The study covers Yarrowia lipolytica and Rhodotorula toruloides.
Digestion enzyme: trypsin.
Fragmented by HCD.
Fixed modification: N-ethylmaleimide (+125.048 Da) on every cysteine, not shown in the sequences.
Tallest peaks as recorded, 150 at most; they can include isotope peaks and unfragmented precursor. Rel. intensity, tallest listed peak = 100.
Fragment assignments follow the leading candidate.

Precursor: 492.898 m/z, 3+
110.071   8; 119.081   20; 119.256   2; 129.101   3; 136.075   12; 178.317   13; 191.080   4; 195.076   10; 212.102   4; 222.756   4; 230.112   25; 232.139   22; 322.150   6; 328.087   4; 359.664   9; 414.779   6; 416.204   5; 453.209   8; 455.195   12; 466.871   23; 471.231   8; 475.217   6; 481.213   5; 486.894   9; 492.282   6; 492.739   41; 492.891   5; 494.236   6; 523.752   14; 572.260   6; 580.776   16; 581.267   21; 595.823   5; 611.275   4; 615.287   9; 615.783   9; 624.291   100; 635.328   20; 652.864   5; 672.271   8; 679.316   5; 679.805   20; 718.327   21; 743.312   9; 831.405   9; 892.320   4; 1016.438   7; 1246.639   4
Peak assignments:
624.291 → y11^2
230.112 → b2
232.139 → y2
718.327 → y6
581.267 → y5
679.805 → y12-17^2
580.776 → y10^2
523.752 → y9^2
615.783 → y11-17^2
831.405 → y7
615.287 → y11-18^2
359.664 → y6^2
486.894 → p-18^3
110.071 → immonium H
471.231 → y8-18^2
572.260 → y10-17^2
416.204 → y7^2
679.316 → y12-18^2
212.102 → b2-18
Leading candidate: TQSNSQLHSFDGR (prob. 0.99)
Modified residues: none | Molecular formula: C60H93N21O23 | Theoretical neutral mass: 1475.6753 Da | Intensity explained: 55% | Bonds covered: 7 of 12 | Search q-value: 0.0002 | Neutral mass: 1475.672 Da